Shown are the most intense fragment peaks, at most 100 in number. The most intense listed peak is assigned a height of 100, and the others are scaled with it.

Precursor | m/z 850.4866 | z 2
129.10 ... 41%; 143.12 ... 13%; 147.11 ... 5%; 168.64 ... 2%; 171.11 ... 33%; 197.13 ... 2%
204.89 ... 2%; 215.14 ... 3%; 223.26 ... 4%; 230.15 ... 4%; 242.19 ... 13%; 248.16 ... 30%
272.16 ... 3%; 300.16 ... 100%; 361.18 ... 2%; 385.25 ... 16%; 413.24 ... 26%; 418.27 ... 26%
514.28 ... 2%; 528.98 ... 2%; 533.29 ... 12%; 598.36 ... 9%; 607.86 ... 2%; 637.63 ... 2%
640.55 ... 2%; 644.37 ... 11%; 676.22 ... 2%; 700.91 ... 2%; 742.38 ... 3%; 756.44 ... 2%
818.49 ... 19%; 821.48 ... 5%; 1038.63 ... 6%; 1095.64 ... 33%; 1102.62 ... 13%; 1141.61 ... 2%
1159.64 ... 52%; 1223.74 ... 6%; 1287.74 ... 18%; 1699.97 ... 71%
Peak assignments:
| m/z | ion |
|---|---|
| 300.16 | b3 |
| 1699.97 | p |
| 1159.64 | y11 |
| 129.10 | y1-H2O |
| 1095.64 | y11-CH4SO |
| 171.11 | b2 |
| 248.16 | y2 |
| 418.27 | y4 |
| 413.24 | b4 |
| 818.49 | p-CH4SO²⁺ |
| 1287.74 | y12 |
| 385.25 | a4 |
| 1102.62 | y10 |
| 242.19 | int(IK) |
| 143.12 | a2 |
| 533.29 | y5 |
| 644.37 | y12²⁺ |
| 598.36 | b6 |
| 1223.74 | y12-CH4SO |
| 147.11 | y1 |
| 230.15 | y2-H2O |
| 272.16 | a3 |
| 700.91 | y13²⁺ |
Potential peptides:
1. VAEIKGPLM[Oxidation]VIDGITK (99%)
Mass error: -0.2 ppm; Matched intensity: 92%; Bond coverage: 9 of 15; Organism: Nitrososphaera viennensis

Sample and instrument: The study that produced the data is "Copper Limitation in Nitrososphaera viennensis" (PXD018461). The sample was taken from Nitrososphaera viennensis EN76. Digestion was done with trypsin. Data acquired on Q Exactive Plus. Fragments with a clear isotope pattern were recalculated as singly charged ions.